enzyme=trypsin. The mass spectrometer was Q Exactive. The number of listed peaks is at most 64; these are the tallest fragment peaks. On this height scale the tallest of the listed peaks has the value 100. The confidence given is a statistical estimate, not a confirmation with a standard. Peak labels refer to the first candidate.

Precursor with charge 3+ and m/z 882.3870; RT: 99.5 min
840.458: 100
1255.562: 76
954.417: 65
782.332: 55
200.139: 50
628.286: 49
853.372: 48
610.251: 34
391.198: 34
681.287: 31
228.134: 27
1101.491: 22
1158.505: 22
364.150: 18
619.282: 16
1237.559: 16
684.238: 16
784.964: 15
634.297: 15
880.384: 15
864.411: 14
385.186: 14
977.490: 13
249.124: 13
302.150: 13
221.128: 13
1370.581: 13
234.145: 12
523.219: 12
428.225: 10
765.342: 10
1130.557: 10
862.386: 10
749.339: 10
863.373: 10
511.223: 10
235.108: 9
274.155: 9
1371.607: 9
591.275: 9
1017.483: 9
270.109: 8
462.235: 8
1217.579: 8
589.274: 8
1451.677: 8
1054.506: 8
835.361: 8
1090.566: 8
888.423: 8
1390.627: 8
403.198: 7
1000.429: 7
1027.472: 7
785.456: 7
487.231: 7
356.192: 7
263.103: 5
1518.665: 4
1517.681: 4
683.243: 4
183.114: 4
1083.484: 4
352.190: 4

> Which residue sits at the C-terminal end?
Lysine [K].

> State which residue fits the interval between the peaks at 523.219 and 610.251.
Delta = 87.032; match: serine (S) (residue mass 87.032).

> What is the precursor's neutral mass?
2644.139 Da, the result of (m/z minus 1.00728) times 3.

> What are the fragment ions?
y12 at 1255.562 | y9 at 954.417 | y7 at 782.332 | a2 at 200.139 | y12 2+ at 628.286 | y8 at 853.372 | y5 at 610.251 | b3 at 391.198 | y6 at 681.287 | b2 at 228.134 | y10 at 1101.491 | y11 at 1158.505 | internal YAE at 364.150 | y12-H2O 2+ at 619.282 | y12-H2O at 1237.559 | b8 at 880.384 | internal FT at 249.124 | internal PGF at 302.150 | internal FT-CO at 221.128 | y13 at 1370.581 | y2 at 234.145 | y4 at 523.219 | b8-H2O at 862.386 | b7 at 749.339 | internal FTFD at 511.223 | internal YA at 235.108 | b5 at 591.275 | internal DPG at 270.109 | b4 at 462.235 | y8-H2O at 835.361 | internal PGFT at 403.198 | internal FD at 263.103 | y10-H2O at 1083.484

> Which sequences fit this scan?
1. NLYAETGMFTFDPGFTATASC(cam)ESK, probability 99%